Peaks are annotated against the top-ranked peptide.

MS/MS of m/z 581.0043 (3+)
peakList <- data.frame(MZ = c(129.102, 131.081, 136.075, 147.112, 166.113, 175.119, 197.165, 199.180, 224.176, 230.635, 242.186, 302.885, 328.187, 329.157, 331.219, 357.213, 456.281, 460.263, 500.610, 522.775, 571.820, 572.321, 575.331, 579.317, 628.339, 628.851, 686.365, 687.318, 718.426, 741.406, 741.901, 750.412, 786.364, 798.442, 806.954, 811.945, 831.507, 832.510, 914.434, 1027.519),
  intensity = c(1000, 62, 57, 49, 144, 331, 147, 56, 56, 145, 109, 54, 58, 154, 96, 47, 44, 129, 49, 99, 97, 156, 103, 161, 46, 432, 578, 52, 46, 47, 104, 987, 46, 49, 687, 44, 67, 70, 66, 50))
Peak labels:
| m/z | ion |
|---|---|
| 166.11 | y2++ |
| 175.12 | y1 |
| 224.18 | b2-H2O |
| 230.64 | y3++ |
| 242.19 | b2 |
| 328.19 | DVL internal |
| 331.22 | y2 |
| 357.21 | LKD internal |
| 456.28 | LKDV internal |
| 460.26 | y3 |
| 500.61 | y12+++ |
| 522.78 | y8++ |
| 575.33 | precursor-NH3+++ |
| 579.32 | y9++ |
| 628.85 | y10++ |
| 686.37 | y11++ |
| 741.41 | y12-H2O++ |
| 741.90 | y12-NH3++ |
| 750.41 | y12++ |
| 798.44 | y13-NH3++ |
| 806.95 | y13++ |
| 914.43 | y7-NH3 |
| 1027.52 | y8-NH3 |
Proposed sequence: KLKDVLLQVEDERR 0.99
Chemical formula: C75H133N23O24
Calculated mass: 1739.9894 Da
Intensity explained: 67%
Bonds covered: 9 of 13
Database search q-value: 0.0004
From protein: Myosin-9 (Myh9, Q8VDD5)
Location: 1843-1856
Measured neutral mass: 1739.991 Da

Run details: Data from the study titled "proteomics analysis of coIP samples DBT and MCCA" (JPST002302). The sample comes from Mus musculus. Experimental condition: treatment: IgG control pull-down. The proteins had been digested by trypsin. Spectra were recorded on Q Exactive using HCD fragmentation.